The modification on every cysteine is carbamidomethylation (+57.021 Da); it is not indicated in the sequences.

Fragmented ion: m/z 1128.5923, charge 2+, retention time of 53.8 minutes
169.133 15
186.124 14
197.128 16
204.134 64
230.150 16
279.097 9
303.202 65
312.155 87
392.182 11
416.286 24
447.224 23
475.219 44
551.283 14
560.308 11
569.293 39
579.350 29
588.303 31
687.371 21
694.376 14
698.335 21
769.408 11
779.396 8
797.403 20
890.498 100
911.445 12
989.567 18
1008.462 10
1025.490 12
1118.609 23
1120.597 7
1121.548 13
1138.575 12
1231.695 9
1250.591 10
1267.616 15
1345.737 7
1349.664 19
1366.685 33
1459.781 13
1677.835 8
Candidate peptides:
1. (pyro)-QLTKDEVNNIEVPVDYIVGK	confident
Precursor error: +0.7 ppm | Matched intensity: 94% | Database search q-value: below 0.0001 | From protein: DNA-directed RNA polymerase subunit beta (rpoB, B6ENR3) | Location: 276-295 | Organism: Aliivibrio salmonicida
Fragment ions: 186.12 (y2-H2O), 197.13 (a2), 204.13 (y2), 230.15 (int. TK), 279.10 (int. DY), 303.20 (y3), 312.16 (int. PVD), 392.18 (int. DYI), 416.29 (y4), 475.22 (int. PVDY), 551.28 (b5-H2O), 569.29 (b5), 579.35 (y5), 588.30 (int. PVDYI), 687.37 (int. PVDYIV), 694.38 (y6), 698.34 (b6), 769.41 (a7), 779.40 (b7-H2O), 797.40 (b7), 890.50 (y8), 911.45 (b8), 989.57 (y9), 1008.46 (b9-NH3), 1025.49 (b9), 1118.61 (y10), 1121.55 (b10-NH3), 1138.58 (b10), 1231.70 (y11), 1250.59 (b11-NH3), 1267.62 (b11), 1345.74 (y12), 1349.66 (b12-NH3), 1366.69 (b12), 1459.78 (y13), 1677.84 (b15)

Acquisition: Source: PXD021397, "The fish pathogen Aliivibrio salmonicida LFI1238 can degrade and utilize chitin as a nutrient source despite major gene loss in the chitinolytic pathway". In terms of species, the sample is from Aliivibrio salmonicida LFI1238. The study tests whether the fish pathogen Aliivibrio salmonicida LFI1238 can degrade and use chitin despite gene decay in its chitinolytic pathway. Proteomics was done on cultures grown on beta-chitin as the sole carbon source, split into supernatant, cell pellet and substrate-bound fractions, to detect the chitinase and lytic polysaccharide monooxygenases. The sample: strain: LFI1238; medium: minimal medium with 1% beta-chitin as sole carbon source; time: mid-exponential phase. Digestion was done with trypsin. How were the spectra acquired? On Q Exactive, using HCD.